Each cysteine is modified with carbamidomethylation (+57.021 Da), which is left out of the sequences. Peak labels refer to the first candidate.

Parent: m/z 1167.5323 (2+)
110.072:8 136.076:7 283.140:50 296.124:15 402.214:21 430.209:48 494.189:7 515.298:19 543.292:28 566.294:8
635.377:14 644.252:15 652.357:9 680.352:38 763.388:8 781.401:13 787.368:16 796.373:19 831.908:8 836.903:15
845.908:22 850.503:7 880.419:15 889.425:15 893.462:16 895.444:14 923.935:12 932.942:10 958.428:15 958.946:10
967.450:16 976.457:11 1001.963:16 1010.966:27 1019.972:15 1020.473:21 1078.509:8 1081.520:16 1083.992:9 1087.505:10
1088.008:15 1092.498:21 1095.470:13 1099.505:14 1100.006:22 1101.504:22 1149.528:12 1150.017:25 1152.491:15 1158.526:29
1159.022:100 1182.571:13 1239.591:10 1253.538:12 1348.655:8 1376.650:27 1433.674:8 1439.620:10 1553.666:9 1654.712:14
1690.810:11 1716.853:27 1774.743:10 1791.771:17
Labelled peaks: imm. H (110.072), imm. Y (136.076), b3 (283.140), y2 (296.124), a4 (402.214), b4 (430.209), a5 (515.298), b5 (543.292), y6 (644.252), a6 (652.357), b6 (680.352), b7-H2O (763.388), b7 (781.401), b15-H2O++ (787.368), b15++ (796.373), b16-H2O++ (836.903), b16++ (845.908), b17-H2O++ (880.419), b17++ (889.425), b8 (895.444), b18-H2O++ (923.935), b18++ (932.942), b19-H2O++ (967.450), b19++ (976.457), b20-H2O++ (1010.966), b20++ (1019.972), b20++ M+1 (1020.473), b9 (1081.520), b21-H2O++ (1092.498), y11 (1095.470), b21++ (1101.504), y12 (1152.491), precursor-H2O++ (1158.526), precursor-NH3++ (1159.022), b10 (1182.571), b11 (1239.591), y13 (1253.538), a12 (1348.655), b12 (1376.650), b13 (1433.674), y14 (1439.620), y15 (1553.666), y16 (1654.712), b16 (1690.810), y17-NH3 (1774.743), y17 (1791.771)
Proposed peptides: {"PGQFIHTNWTGHGGTVSSSSYN": "confident, 99%"}
Modifications: none
Cleavages seen: 18 of 21
Taxon: Homo sapiens

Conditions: The sample analysed here came from Homo sapiens. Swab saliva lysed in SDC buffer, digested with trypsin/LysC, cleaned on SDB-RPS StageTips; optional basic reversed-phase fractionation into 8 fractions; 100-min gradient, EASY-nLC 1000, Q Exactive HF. Conditions of this sample: material: saliva; clinical group: healthy; fraction: 1. Fragmented using HCD.